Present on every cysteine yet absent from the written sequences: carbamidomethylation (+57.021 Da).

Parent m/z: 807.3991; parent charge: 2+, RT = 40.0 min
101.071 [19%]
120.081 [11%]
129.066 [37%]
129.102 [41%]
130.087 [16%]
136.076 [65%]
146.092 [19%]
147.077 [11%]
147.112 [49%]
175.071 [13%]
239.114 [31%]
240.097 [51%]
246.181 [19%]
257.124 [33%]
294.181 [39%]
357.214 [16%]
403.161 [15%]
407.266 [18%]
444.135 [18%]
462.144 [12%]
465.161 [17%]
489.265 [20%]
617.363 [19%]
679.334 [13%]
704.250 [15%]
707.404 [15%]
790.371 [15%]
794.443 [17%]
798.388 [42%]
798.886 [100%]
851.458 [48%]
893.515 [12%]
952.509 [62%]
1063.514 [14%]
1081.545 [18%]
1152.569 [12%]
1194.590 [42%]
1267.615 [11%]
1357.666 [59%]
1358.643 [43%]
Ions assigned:
101.071	a1
129.102	y1-H2O
130.087	y1-NH3
136.076	imm Y
147.112	y1
239.114	b2-H2O
240.097	b2-NH3
246.181	y2
257.124	b2
357.214	y3-NH3
403.161	b3-NH3
465.161	internal YGED
489.265	y4
617.363	y5
679.334	y11 2+
704.250	b6-NH3
798.388	prec-H2O 2+
798.886	prec-NH3 2+
893.515	y7
1194.590	y10
1357.666	y11
Possible peptides:
#1 QQYGEDYLKDQVK: 90%
Molecular formula: C71H108N18O25
Mass error: +6.4 ppm
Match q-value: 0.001
Source protein: Foldase protein PrsA (prsA, A0AAP7NCD6)
Position in protein: 94-106
Observed mass: 1612.784 Da

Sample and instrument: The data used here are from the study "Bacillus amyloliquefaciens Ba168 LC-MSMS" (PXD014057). The material is from Bacillus amyloliquefaciens. Digestion: trypsin. MS instrument: Q Exactive.